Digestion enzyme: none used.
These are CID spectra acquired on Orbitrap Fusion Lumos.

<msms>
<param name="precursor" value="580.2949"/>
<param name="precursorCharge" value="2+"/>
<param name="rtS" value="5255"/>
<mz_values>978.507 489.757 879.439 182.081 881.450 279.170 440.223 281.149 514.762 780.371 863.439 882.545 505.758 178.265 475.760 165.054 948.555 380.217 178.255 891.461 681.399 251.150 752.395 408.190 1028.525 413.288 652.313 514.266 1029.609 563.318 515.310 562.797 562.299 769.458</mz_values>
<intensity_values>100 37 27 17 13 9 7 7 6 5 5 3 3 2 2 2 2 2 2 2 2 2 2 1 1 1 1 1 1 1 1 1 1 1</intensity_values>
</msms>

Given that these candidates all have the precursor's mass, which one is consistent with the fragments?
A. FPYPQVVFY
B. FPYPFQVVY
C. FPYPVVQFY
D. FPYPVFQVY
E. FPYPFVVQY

B, i.e. FPYPFQVVY. The b and y ion matches total 4 for A, 9 for B, 4 for C, 6 for D and 5 for E.

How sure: 99%
Assignments:
ion	m/z
y_1+	182.081
y_2+	281.149
y_3+	380.217
y_6+	752.395
b_3+	408.190
b_5+	652.313
b_6+	780.371
b_7+	879.439
b_8+	978.507
Apparently also in the isolation window: VLWKEILFL [z=2] - y_2+ 279.170, b_6+ 769.458, b_7+ 882.545, y_7+ 948.555, b_8+ 1029.609